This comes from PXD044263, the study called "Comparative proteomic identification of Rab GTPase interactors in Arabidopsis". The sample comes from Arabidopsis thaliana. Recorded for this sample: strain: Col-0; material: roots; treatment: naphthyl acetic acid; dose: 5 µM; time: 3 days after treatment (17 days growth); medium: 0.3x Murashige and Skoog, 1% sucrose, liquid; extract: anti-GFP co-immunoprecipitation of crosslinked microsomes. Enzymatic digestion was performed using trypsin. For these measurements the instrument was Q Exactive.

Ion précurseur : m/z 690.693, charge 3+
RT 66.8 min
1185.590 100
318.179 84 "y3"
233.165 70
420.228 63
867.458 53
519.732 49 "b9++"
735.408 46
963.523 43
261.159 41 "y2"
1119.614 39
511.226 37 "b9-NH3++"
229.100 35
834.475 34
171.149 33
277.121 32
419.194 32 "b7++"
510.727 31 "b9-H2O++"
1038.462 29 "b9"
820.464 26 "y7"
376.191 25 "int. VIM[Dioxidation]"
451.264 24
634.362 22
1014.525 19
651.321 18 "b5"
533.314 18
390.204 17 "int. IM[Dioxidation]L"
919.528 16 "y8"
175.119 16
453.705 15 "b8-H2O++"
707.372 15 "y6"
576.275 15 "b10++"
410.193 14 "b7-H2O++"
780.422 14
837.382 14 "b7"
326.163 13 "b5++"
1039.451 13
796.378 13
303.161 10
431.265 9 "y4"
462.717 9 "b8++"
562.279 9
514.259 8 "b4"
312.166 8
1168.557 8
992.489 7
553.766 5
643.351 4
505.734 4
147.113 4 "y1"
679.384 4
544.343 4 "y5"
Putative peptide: ELRDHADSNIVIM[Dioxidation]LIGNK
Estimated confidence: fairly confident
Alternative assignments: -
Elemental formula: C87H148N26O30S; Explained intensity: 41%; Bond coverage: 13 of 17; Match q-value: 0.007; Measured neutral mass: 2069.057 Da; Order not shown by the fragments: E1-D4, A6-D7